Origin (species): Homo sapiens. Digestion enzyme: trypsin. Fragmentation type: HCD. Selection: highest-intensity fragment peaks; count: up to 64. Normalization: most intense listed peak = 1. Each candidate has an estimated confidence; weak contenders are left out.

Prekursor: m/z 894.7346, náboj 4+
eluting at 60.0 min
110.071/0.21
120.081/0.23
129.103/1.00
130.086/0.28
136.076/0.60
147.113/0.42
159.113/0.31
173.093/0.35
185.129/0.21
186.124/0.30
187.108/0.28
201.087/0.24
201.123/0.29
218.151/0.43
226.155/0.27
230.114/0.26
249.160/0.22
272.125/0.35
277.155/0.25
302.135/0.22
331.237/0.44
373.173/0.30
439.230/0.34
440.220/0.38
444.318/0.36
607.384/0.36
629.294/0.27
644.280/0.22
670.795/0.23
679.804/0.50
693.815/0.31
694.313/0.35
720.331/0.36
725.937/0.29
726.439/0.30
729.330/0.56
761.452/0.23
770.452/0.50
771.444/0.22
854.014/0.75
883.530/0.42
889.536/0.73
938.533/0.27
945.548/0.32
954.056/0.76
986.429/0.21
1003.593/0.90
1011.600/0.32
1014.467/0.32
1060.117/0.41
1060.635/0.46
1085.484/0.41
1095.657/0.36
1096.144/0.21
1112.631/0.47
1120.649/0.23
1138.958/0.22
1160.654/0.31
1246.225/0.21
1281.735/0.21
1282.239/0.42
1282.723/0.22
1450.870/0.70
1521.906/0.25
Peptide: VSDDTVM[+15.9949]HLATAEALVEAGKAPKLTQLYYLLAK, confident
Elemental formula: C161H263N39O50S | Share of listed intensity explained: 83% | Protein's organism: Homo sapiens | Observed mass: 3574.909 Da | Stretches of unproven order: V1-S2, D4-L9, T11-A12, G19-K20, P22-L24
Explained peaks:
110.071 imm. H
129.103 y1-H2O
130.086 y1-NH3
136.076 imm. Y
147.113 y1
159.113 a2
173.093 int AT
185.129 int LA
186.124 int GK
187.108 b2
201.087 int AE
201.123 y2-NH3
218.151 y2
226.155 int PK
230.114 int TQ
249.160 int LY-CO
272.125 int AEA
277.155 int LY
302.135 b3
331.237 y3
373.173 int ATAE
440.220 int LYY
444.318 y4
607.384 y5
629.294 b12^2
693.815 b13^2
694.313 b13^2 13C
720.331 b14-H2O^2
725.937 y12^2
726.439 y12^2 13C
729.330 b14^2
761.452 y13^2
770.452 y6
854.014 y15^2
883.530 y7
889.536 y16^2
945.548 y17-NH3^2
954.056 y17^2
1003.593 y18^2
1011.600 y8
1014.467 b9
1060.117 y19^2
1085.484 b10
1095.657 y20^2
1112.631 y9
1246.225 y23^2
1281.735 y24^2
1282.239 y24^2 13C
1450.870 y12
1521.906 y13